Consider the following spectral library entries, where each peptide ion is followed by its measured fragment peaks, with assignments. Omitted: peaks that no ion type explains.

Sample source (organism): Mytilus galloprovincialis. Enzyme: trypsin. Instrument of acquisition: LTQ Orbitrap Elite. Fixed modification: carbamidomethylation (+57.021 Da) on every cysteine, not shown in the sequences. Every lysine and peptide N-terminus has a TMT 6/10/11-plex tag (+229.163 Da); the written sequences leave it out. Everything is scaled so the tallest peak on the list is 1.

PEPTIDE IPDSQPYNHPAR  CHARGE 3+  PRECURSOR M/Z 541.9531
101.071 (0.16) imm(Q)
110.071 (0.32) imm(H)
136.075 (0.10) imm(Y)
175.119 (0.19) y1
230.170 (1.00) cleaved tag
315.260 (0.28) a1
326.182 (0.27) y3-NH3
343.209 (0.70) y3
343.254 (0.65) b1
415.175 (0.09) int. YNH
480.265 (0.14) y4
555.333 (0.91) b3
577.282 (0.18) y5-NH3
594.309 (0.22) y5
642.367 (0.29) b4
757.370 (0.28) y6
770.424 (0.19) b5
837.392 (0.14) y7-NH3
854.427 (0.64) y7
Confidence in the match: almost certain

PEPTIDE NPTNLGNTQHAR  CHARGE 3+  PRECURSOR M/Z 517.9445
110.071 (0.19) imm(H)
158.092 (0.03) y1-NH3
171.112 (0.09) int. LG
175.119 (0.19) y1
209.103 (0.05) int. HA
230.170 (0.56) cleaved tag
246.156 (0.14) y2
316.218 (0.14) a1
344.213 (1.00) b1
366.187 (0.11) y3-NH3
383.215 (0.24) y3
494.247 (0.09) y4-NH3
511.272 (0.14) y4
514.316 (0.13) a3
524.302 (0.21) b3-H2O
542.313 (0.34) b3
595.296 (0.03) y5-NH3
612.322 (0.27) y5
628.363 (0.17) a4
638.346 (0.08) b4-H2O
656.356 (0.79) b4
709.337 (0.07) y6-NH3
726.365 (0.31) y6
741.445 (0.04) a5
765.372 (0.04) y7-H2O
766.360 (0.24) y7-NH3
769.440 (0.09) b5
783.385 (0.73) y7
826.459 (0.06) b6
896.472 (0.18) y8
993.485 (0.05) y9-NH3
1010.509 (0.09) y9
Confidence in the match: almost certain